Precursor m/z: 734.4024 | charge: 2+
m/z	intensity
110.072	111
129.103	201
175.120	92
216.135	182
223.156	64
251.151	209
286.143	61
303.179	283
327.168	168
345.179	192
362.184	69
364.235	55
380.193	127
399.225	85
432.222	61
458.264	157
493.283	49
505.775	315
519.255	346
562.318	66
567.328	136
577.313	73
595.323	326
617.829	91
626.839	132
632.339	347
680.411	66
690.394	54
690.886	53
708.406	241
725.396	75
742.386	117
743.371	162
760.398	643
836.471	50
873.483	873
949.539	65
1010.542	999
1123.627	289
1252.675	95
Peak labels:
110.072  H immonium
175.120  y1
216.135  b2
223.156  internal LH-CO
251.151  internal LH
303.179  y3
327.168  b3-H2O
345.179  b3
362.184  internal ELH-H2O
364.235  internal LHL
380.193  internal ELH
432.222  y4
458.264  b4
493.283  internal ELHL
505.775  y9^2+
519.255  y5
562.318  y10^2+
567.328  a5
577.313  b5-H2O
595.323  b5
617.829  y11-H2O^2+
626.839  y11^2+
632.339  y6
680.411  a6
690.394  b6-H2O
690.886  y12^2+
708.406  b6
725.396  p-H2O^2+
742.386  y7-H2O
743.371  y7-NH3
760.398  y7
836.471  b7
873.483  y8
1010.542  y9
1123.627  y10
1252.675  y11
First choice: SKELHLQISEAGR
Estimated confidence: very strong
Lower-ranked matches: none close
Precursor error: +4.2 ppm
Backbone bonds with an ion: 11 of 12
Protein match: C2 domain-containing protein 2 (C2CD2, Q9Y426)
Measured neutral mass: 1466.790 Da
Residues whose order the peaks leave open: A11-G12

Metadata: Species: Homo sapiens. Proteolysis was carried out with trypsin. The spectra were recorded with HCD fragmentation.